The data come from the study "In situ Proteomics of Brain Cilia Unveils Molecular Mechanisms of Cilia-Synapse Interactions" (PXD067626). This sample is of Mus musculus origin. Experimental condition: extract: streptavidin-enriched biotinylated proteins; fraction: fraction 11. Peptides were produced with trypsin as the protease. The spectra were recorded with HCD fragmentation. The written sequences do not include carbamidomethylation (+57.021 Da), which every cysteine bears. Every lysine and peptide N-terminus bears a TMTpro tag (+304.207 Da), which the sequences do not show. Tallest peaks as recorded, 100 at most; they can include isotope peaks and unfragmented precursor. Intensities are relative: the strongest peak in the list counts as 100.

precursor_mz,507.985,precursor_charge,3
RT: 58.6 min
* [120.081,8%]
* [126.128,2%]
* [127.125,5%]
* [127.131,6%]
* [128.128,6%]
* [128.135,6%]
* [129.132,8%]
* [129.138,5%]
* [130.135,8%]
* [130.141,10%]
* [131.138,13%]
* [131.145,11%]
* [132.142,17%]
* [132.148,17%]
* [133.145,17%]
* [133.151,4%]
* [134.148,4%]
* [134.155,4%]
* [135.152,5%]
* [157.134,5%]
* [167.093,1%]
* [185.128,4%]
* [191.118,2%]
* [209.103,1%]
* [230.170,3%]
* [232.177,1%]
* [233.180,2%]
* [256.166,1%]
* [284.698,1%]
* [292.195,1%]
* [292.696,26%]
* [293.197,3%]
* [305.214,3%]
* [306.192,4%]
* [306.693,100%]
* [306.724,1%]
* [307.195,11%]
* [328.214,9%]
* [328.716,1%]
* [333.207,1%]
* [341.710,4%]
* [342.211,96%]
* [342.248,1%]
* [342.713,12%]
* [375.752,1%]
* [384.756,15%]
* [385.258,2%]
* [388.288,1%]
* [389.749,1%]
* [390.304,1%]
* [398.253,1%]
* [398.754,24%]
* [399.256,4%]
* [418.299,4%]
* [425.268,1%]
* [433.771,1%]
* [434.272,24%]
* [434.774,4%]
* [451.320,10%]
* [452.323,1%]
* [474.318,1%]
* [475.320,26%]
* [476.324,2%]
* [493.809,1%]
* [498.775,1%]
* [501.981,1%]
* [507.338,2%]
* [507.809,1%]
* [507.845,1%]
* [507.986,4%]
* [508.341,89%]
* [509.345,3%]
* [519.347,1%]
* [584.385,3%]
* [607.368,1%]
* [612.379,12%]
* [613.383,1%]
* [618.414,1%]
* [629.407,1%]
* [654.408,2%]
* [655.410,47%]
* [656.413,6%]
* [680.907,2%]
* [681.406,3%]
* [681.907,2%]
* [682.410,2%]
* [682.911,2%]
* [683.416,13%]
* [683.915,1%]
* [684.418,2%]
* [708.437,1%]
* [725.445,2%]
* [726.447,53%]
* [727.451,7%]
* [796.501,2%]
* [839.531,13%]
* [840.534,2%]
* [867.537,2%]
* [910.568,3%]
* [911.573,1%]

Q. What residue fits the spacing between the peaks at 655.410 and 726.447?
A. That is a gap of 71.037, so it matches alanine (A) (residue mass 71.037).

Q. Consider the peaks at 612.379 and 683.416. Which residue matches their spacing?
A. Gap of 71.037 observed, consistent with residue mass 71.037 for alanine (A).

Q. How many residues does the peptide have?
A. Length: 9 residues.

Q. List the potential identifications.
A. LGHAIAFGK (confidence 99%)

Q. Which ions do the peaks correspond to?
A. 451.320 (y1), 655.410 (y3), 726.447 (y4), 839.531 (y5), 910.568 (y6), 418.299 (b1), 475.320 (b2), 612.379 (b3), 306.693 (b3 2+), 683.416 (b4), 342.211 (b4 2+), 796.501 (b5), 398.754 (b5 2+), 867.537 (b6), 434.272 (b6 2+), 708.437 (y4-H2O), 333.207 (b4-H2O 2+), 389.749 (b5-H2O 2+), 425.268 (b6-H2O 2+), 390.304 (a1), 584.385 (a3), 501.981 (parent-H2O 3+), 507.986 (parent 3+), 157.134 (internal AI-CO), 185.128 (internal AI), 209.103 (internal HA), 256.166 (internal AIA), 120.081 (imm(F)), 305.214 (tag ion), 126.128 (tag reporter), 127.125 (tag reporter), 127.131 (tag reporter), 128.128 (tag reporter), 128.135 (tag reporter), 129.132 (tag reporter), 129.138 (tag reporter), 130.135 (tag reporter), 130.141 (tag reporter), 131.138 (tag reporter), 131.145 (tag reporter), 132.142 (tag reporter), 132.148 (tag reporter), 133.145 (tag reporter), 133.151 (tag reporter), 134.148 (tag reporter), 134.155 (tag reporter), 135.152 (tag reporter), 307.195 (b3 2+ isotope), 342.713 (b4 2+ isotope), 399.256 (b5 2+ isotope), 434.774 (b6 2+ isotope), 452.323 (y1 isotope), 476.324 (b2 isotope), 613.383 (b3 isotope), 656.413 (y3 isotope), 684.418 (b4 isotope), 727.451 (y4 isotope), 840.534 (y5 isotope), 911.573 (y6 isotope)